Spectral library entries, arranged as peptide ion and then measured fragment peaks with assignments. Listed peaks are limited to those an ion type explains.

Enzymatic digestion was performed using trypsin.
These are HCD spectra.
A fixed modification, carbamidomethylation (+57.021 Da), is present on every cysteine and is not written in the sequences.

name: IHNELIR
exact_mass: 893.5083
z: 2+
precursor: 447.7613
MZ: [158.092, 175.119, 223.155, 244.093, 251.150, 252.109, 271.176, 288.203, 357.176, 365.194, 381.150, 382.707, 384.260, 391.219, 401.285, 494.236, 512.323, 530.328, 607.320, 626.364, 627.344, 644.371, 781.429]
i: [4, 19, 10, 6, 30, 8, 4, 2, 7, 2, 1, 7, 2, 75, 10, 5, 2, 16, 1, 2, 7, 100, 12]
annotation: ["y1-NH3", "y1", "a2", "internal NE", "b2", "internal HN", "y2-NH3", "y2", "internal NEL", "b3", "internal HNE", "y6-NH3++", "y3-NH3", "y6++", "y3", "b4", "y4-H2O", "y4", "b5", "y5-H2O", "y5-NH3", "y5", "y6"]
Assignment confidence: 99%

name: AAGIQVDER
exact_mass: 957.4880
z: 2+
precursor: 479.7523
MZ: [143.081, 143.118, 158.091, 171.112, 175.119, 200.102, 214.154, 242.149, 285.191, 287.135, 299.171, 304.161, 313.186, 314.656, 323.661, 419.187, 500.247, 518.255, 628.304, 629.289, 646.314, 759.400, 816.419, 887.462]
i: [24, 37, 2, 9, 20, 31, 1, 6, 22, 2, 6, 81, 3, 9, 5, 19, 6, 38, 16, 26, 100, 10, 66, 6]
annotation: ["b2", "internal GI-CO", "y1-NH3", "internal GI", "y1", "b3", "internal IQ-CO", "internal IQ", "a4", "y2-NH3", "internal GIQ", "y2", "b4", "y5-H2O++", "y5++", "y3", "y4-H2O", "y4", "y5-H2O", "y5-NH3", "y5", "y6", "y7", "y8"]
Assignment confidence: 99%

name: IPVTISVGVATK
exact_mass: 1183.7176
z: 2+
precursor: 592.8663
MZ: [147.112, 183.149, 211.144, 248.160, 298.176, 319.198, 393.249, 475.289, 536.332, 574.359, 661.382, 774.474, 875.520, 974.588]
i: [19, 82, 72, 7, 18, 16, 29, 18, 14, 11, 54, 18, 100, 32]
annotation: ["y1", "a2", "b2", "y2", "internal PVT", "y3", "b4-H2O", "y5", "y11++", "y6", "y7", "y8", "y9", "y10"]
Assignment confidence: 99%

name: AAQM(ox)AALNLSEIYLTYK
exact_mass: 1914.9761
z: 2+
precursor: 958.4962
MZ: [143.081, 147.113, 200.103, 219.080, 228.134, 271.140, 276.100, 290.116, 310.176, 330.167, 347.138, 400.166, 401.149, 411.224, 418.175, 425.213, 461.217, 471.203, 472.186, 489.213, 496.253, 524.309, 532.257, 560.249, 609.338, 673.337, 687.371, 800.457, 878.456, 900.460, 929.506, 1016.529, 1129.610, 1226.639, 1243.658, 1356.741, 1427.783, 1498.807, 1581.849, 1582.863, 1645.851]
i: [22, 26, 10, 34, 14, 81, 26, 33, 57, 16, 25, 14, 82, 87, 71, 25, 18, 13, 37, 46, 36, 60, 14, 40, 15, 15, 83, 36, 13, 19, 20, 82, 54, 13, 100, 87, 71, 54, 11, 13, 16]
annotation: ["b2", "y1", "internal AQ", "internal M(ox)A", "internal LN", "b3", "internal QM(ox)", "internal M(ox)AA", "y2", "internal LSE", "internal AQM(ox)", "b4-H2O", "b4-NH3", "y3", "b4", "b5-CH4SO", "a5", "b5-H2O", "b5-NH3", "b5", "b6-CH4SO", "y4", "a6", "b6", "b7-CH4SO", "b7", "y5", "y6", "y15-H2O++", "b9", "y7", "y8", "y9", "y10-NH3", "y10", "y11", "y12", "y13", "y14-CH4SO", "y14-CH4SO 13C", "y14"]
Assignment confidence: 99%